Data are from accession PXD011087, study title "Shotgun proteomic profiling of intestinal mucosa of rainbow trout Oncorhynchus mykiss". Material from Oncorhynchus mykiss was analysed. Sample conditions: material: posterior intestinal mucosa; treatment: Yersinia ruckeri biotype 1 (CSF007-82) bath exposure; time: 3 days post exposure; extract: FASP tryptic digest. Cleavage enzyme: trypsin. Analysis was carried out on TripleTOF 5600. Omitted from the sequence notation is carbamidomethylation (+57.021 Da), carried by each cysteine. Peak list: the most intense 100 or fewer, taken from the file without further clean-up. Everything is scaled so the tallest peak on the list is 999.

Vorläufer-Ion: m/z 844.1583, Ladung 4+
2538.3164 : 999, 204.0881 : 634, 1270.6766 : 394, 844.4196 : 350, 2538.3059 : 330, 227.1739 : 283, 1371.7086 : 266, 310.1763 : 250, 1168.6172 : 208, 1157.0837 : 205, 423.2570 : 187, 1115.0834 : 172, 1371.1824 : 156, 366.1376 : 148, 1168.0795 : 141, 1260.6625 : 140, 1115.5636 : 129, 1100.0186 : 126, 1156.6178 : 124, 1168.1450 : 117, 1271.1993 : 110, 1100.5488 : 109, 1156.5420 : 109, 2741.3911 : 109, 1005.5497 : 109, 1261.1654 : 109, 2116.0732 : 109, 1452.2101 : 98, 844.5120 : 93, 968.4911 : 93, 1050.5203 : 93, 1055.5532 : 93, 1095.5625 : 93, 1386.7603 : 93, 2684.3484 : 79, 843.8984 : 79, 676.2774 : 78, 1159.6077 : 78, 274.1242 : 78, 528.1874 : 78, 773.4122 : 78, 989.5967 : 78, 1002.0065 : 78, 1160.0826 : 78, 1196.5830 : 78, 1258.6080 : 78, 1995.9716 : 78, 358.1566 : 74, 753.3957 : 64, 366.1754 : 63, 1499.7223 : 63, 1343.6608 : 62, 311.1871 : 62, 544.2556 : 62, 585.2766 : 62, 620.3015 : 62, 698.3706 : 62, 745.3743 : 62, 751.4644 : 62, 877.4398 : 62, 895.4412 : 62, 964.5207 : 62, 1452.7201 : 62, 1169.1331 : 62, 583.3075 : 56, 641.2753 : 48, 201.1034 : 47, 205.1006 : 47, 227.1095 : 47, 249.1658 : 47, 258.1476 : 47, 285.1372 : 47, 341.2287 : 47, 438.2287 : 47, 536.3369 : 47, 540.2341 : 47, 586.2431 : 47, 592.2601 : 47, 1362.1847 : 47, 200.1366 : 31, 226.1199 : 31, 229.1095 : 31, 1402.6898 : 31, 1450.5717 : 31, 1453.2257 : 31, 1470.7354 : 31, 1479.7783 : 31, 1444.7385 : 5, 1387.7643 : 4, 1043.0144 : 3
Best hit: LLLDQDN[Glycan:HexNAc2Hex3Fuc1]HTTYRDTLLLYK, 90%
Molecular formula: C145H233N29O62
Error: +2.1 ppm
Peaks accounted for: ox HexNAc (204.09), b2 (227.17), y2 (310.18), ox HexHexNAc (366.14), y3 (423.26), ox Hex2HexNAc (528.19), y4 (536.34), b6 (698.37), y12-H2O^2+ (753.40), Y3^3+ (968.49), b9 (1050.52), Y2^2+ (1371.18), y11 (1386.76), y11 isotope (1387.76), Y3^2+ (1452.21), Y3^2+ isotope (1452.72), Y3^2+ 2nd isotope (1453.23), b12 (1470.74), y16 (1995.97), Y1 (2538.31), Y1+Fuc (2684.35), Y2 (2741.39)